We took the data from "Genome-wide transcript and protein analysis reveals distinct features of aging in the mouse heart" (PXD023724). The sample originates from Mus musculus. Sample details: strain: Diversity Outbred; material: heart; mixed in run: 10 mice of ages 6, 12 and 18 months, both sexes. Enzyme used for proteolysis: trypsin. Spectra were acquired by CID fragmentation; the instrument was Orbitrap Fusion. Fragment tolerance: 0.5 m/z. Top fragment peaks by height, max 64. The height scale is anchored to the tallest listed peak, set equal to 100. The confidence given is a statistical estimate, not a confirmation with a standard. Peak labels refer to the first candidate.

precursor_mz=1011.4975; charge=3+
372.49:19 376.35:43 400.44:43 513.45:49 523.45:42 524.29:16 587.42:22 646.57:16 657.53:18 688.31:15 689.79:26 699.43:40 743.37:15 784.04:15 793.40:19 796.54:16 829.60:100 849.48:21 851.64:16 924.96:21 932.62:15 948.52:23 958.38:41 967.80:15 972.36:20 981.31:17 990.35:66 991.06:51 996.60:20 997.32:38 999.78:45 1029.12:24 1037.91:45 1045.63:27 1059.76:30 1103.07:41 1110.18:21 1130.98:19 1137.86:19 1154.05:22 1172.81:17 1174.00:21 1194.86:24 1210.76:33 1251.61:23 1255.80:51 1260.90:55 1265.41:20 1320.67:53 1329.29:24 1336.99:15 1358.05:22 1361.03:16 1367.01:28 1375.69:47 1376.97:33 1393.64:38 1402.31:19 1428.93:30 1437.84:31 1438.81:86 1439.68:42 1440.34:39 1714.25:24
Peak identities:
376.35: y1
400.44: b2
513.45: b3
523.45: y2
524.29: y2 13C
796.54: y4
829.60: b6 or b14++
1029.12: y16-H2O++
1037.91: y16++
1045.63: b18++
1059.76: b8
1110.18: b19-H2O++
1172.81: b9
1251.61: y20-H2O++
1255.80: b21++
1260.90: y20++
1329.29: b22++
1367.01: y22++
1375.69: y9
1376.97: b11
Proposed sequence: (+229.16)-AVLTSQETLFGGSDC(+57.02)TGNFC(+57.02)LFK(+229.16) + a sodium ion in place of a proton (+21.982 Da) (site open)
How sure: 0.90
Protein's organism: Mus musculus